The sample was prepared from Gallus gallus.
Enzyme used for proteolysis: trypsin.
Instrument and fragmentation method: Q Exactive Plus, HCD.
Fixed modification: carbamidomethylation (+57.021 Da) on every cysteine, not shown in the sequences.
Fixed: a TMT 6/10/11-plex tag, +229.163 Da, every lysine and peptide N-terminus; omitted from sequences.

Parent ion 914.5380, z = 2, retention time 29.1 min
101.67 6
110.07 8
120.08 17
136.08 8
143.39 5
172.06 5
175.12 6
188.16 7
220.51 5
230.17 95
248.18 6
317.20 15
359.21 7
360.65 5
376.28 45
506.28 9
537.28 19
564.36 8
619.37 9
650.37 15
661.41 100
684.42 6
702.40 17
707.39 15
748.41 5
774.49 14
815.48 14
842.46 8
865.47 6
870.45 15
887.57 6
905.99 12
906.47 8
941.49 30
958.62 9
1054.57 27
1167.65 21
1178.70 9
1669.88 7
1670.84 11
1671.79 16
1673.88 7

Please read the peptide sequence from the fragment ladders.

Neutral precursor mass: 1827.061 Da, from m/z 914.5380 at charge 2+.

y series from the C-terminal end, starting value H2O + H+ (19.018):
y1 376.28: +357.26 = K(+229.16)
y3 564.36: +188.08 = a gap consistent with G + M, or S + T
y4 661.41: +97.05 = P
y5 774.49: +113.08 = L/I
y6 887.57: +113.08 = L/I
y7 958.62: +71.05 = A
y9 1178.70: +220.08 = a gap consistent with G + Y
From the final y ion to the whole peptide (MH+): 649.37 = residues not identified by this step

We read the b series from the N-terminus, starting from a proton (1.007):
b1 317.20: +316.19 = S with the terminal +229.16
b3 537.28: +220.08 = a gap consistent with G + Y
b4 650.37: +113.09 = L/I
b5 707.39: +57.02 = G
b6 870.45: +163.06 = Y
b7 941.49: +71.04 = A
b8 1054.57: +113.08 = L/I
b9 1167.65: +113.08 = L/I

The steps fix S[220.08]LGYALLP[188.08]K, where a mass stands for residues that they leave open. Any L could be I.

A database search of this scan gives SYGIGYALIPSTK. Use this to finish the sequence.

- YG: calculated 220.085, observed 220.08
- ST: calculated 188.080, observed 188.08
Total: 1827.055 Da calculated, 1827.061 Da from the precursor.

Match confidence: firm
Peak annotations:
- 136.08: Imm-Y
- 230.17: whole tag
- 317.20: b1+
- 376.28: y1+
- 537.28: b3+
- 564.36: y3+
- 650.37: b4+
- 661.41: y4+
- 707.39: b5+
- 774.49: y5+
- 842.46: a6+
- 870.45: b6+
- 887.57: y6+
- 941.49: b7+
- 958.62: y7+
- 1054.57: b8+
- 1167.65: b9+
- 1178.70: y9+